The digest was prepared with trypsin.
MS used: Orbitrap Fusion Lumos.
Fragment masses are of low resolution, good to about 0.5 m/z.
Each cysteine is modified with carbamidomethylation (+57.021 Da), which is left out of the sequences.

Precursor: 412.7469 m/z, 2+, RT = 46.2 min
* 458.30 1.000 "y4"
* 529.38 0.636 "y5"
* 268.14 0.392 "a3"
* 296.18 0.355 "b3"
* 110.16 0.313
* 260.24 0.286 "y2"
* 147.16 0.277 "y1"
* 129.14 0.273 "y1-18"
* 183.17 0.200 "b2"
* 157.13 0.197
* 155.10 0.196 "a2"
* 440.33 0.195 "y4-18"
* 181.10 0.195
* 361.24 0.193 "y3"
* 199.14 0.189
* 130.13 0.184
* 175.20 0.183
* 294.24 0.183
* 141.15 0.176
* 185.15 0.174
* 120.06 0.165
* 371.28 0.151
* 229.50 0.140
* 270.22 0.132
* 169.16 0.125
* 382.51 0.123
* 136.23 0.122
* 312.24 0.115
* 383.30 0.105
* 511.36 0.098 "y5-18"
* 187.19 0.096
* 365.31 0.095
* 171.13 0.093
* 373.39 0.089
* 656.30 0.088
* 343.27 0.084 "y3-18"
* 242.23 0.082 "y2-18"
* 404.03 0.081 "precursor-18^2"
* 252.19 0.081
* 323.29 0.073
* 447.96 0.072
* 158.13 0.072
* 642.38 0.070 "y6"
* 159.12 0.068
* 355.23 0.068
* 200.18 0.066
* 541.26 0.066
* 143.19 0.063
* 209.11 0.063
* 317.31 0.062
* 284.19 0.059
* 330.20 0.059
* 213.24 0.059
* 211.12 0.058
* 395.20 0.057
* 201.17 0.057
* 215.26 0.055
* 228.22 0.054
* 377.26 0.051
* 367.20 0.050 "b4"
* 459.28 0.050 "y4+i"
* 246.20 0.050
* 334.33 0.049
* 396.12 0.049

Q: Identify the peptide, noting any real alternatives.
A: [Gln->pyro-Glu]-QAIAPTLK
How sure: 0.99

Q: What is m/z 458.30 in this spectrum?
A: It is y4 at m/z 458.30: the last 4 residues (PTLK), charge 1+.